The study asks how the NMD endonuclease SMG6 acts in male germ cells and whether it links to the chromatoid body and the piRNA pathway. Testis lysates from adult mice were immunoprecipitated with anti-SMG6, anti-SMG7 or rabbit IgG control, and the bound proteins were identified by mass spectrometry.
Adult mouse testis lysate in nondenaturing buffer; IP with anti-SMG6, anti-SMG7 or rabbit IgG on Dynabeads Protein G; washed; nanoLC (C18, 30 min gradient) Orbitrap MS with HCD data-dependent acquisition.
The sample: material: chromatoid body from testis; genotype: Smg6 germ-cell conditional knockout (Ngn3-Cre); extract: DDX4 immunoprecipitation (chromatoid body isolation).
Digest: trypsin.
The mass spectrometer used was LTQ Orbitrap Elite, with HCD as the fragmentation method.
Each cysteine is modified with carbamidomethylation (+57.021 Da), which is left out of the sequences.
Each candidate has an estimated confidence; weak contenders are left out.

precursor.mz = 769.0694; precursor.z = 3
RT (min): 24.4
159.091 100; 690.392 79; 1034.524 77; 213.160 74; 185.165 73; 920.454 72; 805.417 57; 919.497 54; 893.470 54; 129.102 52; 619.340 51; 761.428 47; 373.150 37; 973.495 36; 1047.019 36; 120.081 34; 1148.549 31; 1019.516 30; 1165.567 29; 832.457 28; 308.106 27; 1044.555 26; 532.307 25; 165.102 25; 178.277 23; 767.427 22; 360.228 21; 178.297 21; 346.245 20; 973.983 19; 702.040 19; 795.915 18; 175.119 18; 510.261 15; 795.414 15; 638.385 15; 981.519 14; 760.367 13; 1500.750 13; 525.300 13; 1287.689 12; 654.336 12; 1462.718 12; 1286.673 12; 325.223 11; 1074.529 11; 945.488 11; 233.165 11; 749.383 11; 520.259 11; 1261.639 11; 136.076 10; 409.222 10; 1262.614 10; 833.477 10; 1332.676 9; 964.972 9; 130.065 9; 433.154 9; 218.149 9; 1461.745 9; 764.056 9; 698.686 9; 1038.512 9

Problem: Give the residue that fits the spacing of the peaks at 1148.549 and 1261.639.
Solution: Peak-to-peak difference 113.090; matches leucine or isoleucine (L/I), residue mass 113.084.

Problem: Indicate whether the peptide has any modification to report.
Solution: No modification to report.

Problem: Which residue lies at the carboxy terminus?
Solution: Lysine [K].

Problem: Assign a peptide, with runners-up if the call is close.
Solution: VLFCPVKEALEVDWSGEKAK
Chance of being right: 99%
Next best: -

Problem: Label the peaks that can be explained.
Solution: 120.08 imm F | 129.10 y1-H2O | 159.09 imm W | 185.17 a2 | 213.16 b2 | 218.15 y2 | 308.11 int. FC | 325.22 int. PVK | 346.25 y3 | 360.23 b3 | 510.26 y9^2+ | 520.26 b4 | 525.30 int. PVKEA | 532.31 y5 | 619.34 y6 | 638.39 int. PVKEAL | 795.41 y14^2+ | 795.92 y14^2+ isotope | 805.42 y7 | 893.47 y16^2+ | 920.45 y8 | 964.97 y17-NH3^2+ | 973.50 y17^2+ | 1019.52 y9 | 1038.51 y18-NH3^2+ | 1044.56 b9 | 1047.02 y18^2+ | 1148.55 y10 | 1261.64 y11 | 1286.67 b11 | 1332.68 y12

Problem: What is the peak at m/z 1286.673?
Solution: The peak at m/z 1286.673 is b11: the first 11 residues (VLFCPVKEALE), charge 1+.

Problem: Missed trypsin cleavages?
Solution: Cleavage was missed after K7 and K18, for a total of 2.